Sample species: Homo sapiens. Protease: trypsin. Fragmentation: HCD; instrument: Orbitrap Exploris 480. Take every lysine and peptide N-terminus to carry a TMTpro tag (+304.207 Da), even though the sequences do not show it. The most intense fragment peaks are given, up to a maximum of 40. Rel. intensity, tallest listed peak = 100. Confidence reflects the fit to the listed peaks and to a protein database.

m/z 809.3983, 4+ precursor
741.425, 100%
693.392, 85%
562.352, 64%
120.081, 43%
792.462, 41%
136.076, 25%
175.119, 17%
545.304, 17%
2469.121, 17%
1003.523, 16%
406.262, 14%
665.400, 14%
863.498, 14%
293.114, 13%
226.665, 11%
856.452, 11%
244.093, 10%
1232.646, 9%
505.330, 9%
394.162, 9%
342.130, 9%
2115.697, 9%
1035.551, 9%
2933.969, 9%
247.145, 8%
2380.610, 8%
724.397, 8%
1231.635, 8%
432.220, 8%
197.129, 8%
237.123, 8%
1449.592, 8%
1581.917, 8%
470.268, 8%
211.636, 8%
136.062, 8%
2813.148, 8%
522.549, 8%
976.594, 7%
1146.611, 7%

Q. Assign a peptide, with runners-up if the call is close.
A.
#1 TVGMVAGDEETYEVFADLFDPVIQER - 0.99

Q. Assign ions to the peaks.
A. 120.081 -> imm F, 136.076 -> imm Y, 175.119 -> y1, 197.129 -> int PV, 244.093 -> int AGD, 247.145 -> int VF, 293.114 -> int YE, 394.162 -> int ETY, 406.262 -> b1, 432.220 -> y3, 505.330 -> b2, 545.304 -> y4, 562.352 -> b3, 665.400 -> a4, 693.392 -> b4, 724.397 -> y6-NH3, 741.425 -> y6, 792.462 -> b5, 856.452 -> y7, 863.498 -> b6, 1003.523 -> y8, 1035.551 -> b8, 1231.635 -> y10, 1232.646 -> y10 iso1

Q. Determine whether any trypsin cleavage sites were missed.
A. Count: 0.

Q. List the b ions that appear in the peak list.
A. b1, b2, b3, b4, b5, b6 and b8.

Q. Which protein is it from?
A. Creatine kinase U-type, mitochondrial (CKMT1A, P12532), residues 104 to 129.

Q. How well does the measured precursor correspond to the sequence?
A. Using the theoretical m/z of 809.4014, one obtains an error of -3.8 ppm.